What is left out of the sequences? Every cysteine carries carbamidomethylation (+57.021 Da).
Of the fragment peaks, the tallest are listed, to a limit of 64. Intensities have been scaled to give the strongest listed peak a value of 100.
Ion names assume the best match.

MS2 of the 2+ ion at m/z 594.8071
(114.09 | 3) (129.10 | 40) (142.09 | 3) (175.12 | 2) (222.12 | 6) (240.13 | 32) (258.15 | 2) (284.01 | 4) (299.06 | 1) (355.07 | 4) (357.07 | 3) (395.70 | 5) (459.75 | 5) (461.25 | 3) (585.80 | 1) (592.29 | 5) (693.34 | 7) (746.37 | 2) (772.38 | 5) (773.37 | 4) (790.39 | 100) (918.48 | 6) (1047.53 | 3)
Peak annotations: [(175.12, "y1"), (461.25, "y4"), (592.29, "y5"), (693.34, "y6"), (790.39, "y7"), (395.70, "y7^2"), (918.48, "y8"), (459.75, "y8^2"), (1047.53, "y9"), (142.09, "b1"), (772.38, "y7-H2O"), (773.37, "y7-NH3"), (114.09, "a1"), (585.80, "p-H2O^2"), (240.13, "EK-H2O internal"), (258.15, "EK internal")]
Best candidate: [Acetyl]-VEKPTMQASR
Chance of being right: 0.99
Mods: acetylation on the N-terminus
Theoretical neutral mass: 1187.5969 Da
Bonds covered: 7 of 9
Source protein: Ras-related protein Rab-31 (RAB31, Q13636)
Location: 183-192
Protein's organism: Homo sapiens
Observed mass: 1187.600 Da
Residues the ladder does not order: Q7-S9

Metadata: The sample was taken from Homo sapiens. Digested with trypsin. MS2 fragmentation method: HCD.